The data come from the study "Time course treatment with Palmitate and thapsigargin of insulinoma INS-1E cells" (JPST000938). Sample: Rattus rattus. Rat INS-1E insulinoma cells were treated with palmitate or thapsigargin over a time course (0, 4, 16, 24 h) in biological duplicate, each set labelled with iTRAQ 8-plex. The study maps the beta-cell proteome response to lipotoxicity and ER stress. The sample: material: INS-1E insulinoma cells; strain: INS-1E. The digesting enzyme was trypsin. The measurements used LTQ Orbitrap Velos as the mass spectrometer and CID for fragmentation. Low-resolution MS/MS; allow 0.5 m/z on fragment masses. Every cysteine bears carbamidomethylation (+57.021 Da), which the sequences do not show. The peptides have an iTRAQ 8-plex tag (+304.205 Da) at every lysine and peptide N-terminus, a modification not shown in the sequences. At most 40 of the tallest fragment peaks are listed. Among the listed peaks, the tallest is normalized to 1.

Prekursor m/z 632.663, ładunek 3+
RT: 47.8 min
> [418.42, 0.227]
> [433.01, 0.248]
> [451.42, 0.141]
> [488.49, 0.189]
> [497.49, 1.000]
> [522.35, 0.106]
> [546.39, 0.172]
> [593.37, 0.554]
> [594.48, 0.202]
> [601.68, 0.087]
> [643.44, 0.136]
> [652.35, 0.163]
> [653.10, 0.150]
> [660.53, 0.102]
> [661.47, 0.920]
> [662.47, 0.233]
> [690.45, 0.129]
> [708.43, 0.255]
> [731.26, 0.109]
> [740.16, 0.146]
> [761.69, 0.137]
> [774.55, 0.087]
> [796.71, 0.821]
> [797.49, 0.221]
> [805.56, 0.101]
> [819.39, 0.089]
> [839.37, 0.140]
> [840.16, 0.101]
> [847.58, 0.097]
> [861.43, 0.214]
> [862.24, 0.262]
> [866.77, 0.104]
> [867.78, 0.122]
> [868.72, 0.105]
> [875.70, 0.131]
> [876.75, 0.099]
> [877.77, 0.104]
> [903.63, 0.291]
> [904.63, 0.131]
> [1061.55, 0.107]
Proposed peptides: {"LQDLEERDAFAER": "99%"}
Chemical formula: C74[13C]7H130N23[15N]O28
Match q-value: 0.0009
From protein: Pre-mRNA-splicing factor ATP-dependent RNA helicase DHX16 (Dhx16, A0A9K3Y7B8)
Observed mass: 1894.967 Da
Peak labels: y4+ = 522.35; y5+ = 593.37; y6+ = 708.43; y7++ = 433.01; y8++ = 497.49; y12++ = 740.16; b1+ = 418.42; b2+ = 546.39; b3+ = 661.47; b4+ = 774.55; b5+ = 903.63; b8++ = 652.35; b10++ = 761.69; b11++ = 796.71; b12++ = 861.43; b3-H2O+ or b8-H2O++ = 643.44; y5+ 13C = 594.48; b3+ 13C = 662.47; b5+ 13C = 904.63